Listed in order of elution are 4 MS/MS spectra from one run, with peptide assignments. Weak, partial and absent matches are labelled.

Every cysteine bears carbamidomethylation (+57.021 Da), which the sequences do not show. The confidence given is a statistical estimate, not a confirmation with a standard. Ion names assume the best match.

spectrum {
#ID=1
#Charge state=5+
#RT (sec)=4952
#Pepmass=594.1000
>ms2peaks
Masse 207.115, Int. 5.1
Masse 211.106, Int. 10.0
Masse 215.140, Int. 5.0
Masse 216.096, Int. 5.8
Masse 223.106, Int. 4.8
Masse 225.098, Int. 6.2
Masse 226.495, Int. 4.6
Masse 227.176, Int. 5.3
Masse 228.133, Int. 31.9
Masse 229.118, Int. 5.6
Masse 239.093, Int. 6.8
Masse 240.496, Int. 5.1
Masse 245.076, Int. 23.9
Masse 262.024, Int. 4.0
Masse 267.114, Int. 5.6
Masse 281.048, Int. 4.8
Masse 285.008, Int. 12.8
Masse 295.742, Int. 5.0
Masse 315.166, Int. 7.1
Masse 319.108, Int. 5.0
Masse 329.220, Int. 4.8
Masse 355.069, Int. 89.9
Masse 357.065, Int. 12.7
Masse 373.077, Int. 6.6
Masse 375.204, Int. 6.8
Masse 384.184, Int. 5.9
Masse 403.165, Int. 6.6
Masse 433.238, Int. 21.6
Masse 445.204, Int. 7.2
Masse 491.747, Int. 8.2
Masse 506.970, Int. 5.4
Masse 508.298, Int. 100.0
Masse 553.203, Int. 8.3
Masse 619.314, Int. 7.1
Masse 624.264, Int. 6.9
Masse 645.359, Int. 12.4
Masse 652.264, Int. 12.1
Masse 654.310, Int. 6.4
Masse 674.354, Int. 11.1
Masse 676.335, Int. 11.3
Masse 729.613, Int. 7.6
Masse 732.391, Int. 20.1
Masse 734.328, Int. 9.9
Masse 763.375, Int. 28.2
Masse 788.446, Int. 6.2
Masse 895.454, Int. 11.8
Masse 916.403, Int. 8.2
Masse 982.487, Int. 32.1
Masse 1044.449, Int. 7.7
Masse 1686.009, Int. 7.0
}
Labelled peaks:
mz,ion
508.298,y4
645.359,y5 +H
732.391,y6 +S
895.454,y7 +Y
982.487,y8 +S
491.747,y8²⁺
228.133,b2 +NL
315.166,b3 +S
211.106,b2-NH3
384.184,b4-H2O
Putative peptide: NLSSQLQTGRDLEDEVVVSYSHPHVR via the M+1 peak
Conf.: 80%
Other candidates: NLSSQLQ(deam)TGRDLEDEVVVSYSHPHVR [5%]

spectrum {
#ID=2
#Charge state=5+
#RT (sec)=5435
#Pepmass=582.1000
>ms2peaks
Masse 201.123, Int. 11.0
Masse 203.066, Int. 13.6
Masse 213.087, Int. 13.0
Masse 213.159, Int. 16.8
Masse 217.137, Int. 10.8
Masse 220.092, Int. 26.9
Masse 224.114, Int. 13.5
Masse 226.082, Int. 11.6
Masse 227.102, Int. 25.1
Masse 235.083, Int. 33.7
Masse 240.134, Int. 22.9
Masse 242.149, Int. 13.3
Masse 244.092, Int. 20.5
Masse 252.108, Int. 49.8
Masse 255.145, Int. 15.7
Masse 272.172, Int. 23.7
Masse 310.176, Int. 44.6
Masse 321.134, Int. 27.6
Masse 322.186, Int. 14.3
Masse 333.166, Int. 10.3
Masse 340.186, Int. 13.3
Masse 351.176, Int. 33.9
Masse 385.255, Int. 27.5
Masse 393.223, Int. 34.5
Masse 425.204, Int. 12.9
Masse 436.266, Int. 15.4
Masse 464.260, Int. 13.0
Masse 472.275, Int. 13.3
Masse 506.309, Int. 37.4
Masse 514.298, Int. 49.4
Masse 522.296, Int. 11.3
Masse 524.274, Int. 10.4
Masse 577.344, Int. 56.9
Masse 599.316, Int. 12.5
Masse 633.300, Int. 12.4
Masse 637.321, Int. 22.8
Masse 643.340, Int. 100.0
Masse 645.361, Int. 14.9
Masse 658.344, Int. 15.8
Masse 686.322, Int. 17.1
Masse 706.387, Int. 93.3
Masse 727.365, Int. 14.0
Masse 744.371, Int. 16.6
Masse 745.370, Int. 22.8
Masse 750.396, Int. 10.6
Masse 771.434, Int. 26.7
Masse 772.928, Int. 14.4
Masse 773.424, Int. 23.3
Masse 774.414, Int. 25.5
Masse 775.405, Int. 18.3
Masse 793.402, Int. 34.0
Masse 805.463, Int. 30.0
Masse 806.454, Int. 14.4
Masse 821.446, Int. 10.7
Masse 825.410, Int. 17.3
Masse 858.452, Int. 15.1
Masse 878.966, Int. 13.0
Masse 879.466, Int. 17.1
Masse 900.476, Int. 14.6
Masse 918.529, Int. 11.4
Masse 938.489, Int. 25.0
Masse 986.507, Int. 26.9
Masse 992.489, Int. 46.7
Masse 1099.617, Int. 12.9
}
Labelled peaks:
mz,ion
272.172,y2 +PR
385.255,y3 +L
514.298,y4 +E
643.340,y5 +E
771.434,y6 +K
900.476,y7 +E
772.928,y12²⁺
878.966,y14²⁺ +PD
213.159,b2 +IV
464.260,b4 +NH
793.402,b7 +PTM
255.145,y2-NH3
992.489,y16-NH3²⁺
310.176,b3-NH3
436.266,a4
340.186,internal ELP
351.176,internal VNH
744.371,internal PDVREF
773.424,y12²⁺ M+1
879.466,y14²⁺ M+1
Putative peptide: IVNHPTMLQ(deam)DPDVREFLEKEELPR
Conf.: 80%
Other candidates: IVNHPTMLQDPDVREFLEKEELPR via the M+1 peak [10%]
The extra dalton could be deamidation or an isotope peak.

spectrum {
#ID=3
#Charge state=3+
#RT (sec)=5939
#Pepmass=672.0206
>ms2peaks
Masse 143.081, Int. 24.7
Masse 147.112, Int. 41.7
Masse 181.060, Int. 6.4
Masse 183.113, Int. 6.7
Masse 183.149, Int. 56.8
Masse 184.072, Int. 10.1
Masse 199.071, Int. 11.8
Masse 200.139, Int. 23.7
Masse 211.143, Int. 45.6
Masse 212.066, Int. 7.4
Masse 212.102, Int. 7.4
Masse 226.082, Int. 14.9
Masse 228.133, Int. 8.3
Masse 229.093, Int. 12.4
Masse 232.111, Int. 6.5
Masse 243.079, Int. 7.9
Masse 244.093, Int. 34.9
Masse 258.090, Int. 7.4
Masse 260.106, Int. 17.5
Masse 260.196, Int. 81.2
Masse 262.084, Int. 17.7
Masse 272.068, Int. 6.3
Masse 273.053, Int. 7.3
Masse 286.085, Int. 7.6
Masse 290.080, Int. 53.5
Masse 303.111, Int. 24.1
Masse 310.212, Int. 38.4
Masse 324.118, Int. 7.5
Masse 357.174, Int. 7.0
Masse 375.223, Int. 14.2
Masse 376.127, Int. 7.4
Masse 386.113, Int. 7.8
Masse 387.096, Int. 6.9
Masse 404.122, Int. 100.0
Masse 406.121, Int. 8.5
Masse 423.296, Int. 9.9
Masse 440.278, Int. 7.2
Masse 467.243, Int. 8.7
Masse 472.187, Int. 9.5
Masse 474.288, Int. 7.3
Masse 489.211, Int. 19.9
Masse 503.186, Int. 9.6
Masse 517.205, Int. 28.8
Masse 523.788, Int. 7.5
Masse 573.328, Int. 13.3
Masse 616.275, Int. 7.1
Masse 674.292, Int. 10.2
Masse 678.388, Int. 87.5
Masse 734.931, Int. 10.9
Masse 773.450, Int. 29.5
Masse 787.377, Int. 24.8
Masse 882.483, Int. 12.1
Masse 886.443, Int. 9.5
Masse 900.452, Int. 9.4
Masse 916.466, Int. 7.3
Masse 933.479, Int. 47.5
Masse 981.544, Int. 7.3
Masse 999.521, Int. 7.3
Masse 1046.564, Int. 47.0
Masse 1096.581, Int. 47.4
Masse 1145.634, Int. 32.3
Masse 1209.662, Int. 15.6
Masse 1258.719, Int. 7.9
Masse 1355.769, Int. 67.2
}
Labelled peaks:
mz,ion
147.112,y1 +K
260.196,y2 +I
375.223,y3 +D
474.288,y4 +V
773.450,y7 +GNK
933.479,y8 +C
467.243,y8²⁺
1046.564,y9 +L
523.788,y9²⁺
1145.634,y10 +V
1258.719,y11 +I
1355.769,y12 +P
678.388,y12²⁺
734.931,y13²⁺ +I
143.081,b1 +(carb)-V
303.111,b2 +C
183.149,internal IP-CO
200.139,internal NI-CO
211.143,internal IP
226.082,internal EN-H2O
228.133,internal NI
244.093,internal EN
262.084,internal CE-CO
272.068,internal CE-H2O
290.080,internal CE
310.212,internal PIV
357.174,internal ENI
386.113,internal CEN-H2O
404.122,internal CEN
423.296,internal IPIV
517.205,internal CENI
Putative peptide: (carb)-VCENIPIVLCGNKVDIK
Conf.: 99%

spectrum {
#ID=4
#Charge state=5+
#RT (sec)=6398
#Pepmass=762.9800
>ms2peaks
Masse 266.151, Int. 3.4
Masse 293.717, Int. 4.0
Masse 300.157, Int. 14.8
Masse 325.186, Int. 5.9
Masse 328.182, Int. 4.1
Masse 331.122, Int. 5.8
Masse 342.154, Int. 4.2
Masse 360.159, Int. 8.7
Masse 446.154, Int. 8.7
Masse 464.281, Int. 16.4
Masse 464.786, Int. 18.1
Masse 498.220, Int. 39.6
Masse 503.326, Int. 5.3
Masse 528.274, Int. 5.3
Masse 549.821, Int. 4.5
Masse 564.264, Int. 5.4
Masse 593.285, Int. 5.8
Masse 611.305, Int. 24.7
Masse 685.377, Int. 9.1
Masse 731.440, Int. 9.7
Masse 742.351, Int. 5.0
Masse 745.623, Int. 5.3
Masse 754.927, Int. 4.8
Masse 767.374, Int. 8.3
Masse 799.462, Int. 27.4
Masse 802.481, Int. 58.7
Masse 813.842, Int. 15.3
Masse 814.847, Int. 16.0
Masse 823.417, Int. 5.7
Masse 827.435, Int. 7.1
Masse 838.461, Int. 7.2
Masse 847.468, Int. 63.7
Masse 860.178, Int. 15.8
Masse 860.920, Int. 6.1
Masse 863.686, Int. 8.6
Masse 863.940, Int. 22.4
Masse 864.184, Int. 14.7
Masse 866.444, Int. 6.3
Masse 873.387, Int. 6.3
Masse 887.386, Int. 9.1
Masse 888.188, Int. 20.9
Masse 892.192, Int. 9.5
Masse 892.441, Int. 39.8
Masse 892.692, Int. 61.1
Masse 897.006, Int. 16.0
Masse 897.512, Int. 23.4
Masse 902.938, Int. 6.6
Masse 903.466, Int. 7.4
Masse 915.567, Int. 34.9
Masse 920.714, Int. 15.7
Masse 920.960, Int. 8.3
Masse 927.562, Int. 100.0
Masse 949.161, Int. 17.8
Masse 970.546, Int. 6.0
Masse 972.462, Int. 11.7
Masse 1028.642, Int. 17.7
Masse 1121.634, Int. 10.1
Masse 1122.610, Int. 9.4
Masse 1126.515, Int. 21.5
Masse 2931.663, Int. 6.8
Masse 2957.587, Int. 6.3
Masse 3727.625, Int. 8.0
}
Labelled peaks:
mz,ion
503.326,y4
731.440,y6 +VE
927.562,y8 +PV
464.281,y8²⁺
1121.634,y10 +GH
685.377,y12²⁺ +TF
847.468,y15²⁺ +PNI
897.006,y16²⁺ +V
970.546,y17²⁺ +F
2957.587,y26
360.159,b3 +MLD
838.461,y15-H2O²⁺
342.154,b3-H2O
325.186,internal PNI
331.122,internal DSGA
464.786,y8²⁺ M+1
897.512,y16²⁺ M+1
Putative peptide: MLDSGADYLHLDVMDGHFVPNITFGHPVVESLRK via the M+1 peak
Conf.: 90%

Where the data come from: This sample is of Homo sapiens origin. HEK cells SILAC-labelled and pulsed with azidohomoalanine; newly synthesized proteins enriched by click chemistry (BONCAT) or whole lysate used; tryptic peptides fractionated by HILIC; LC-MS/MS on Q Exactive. Conditions of this sample: material: cultured cells; fraction: HILIC fraction 11. Digestion protease: trypsin. For these spectra the fragmentation method was HCD.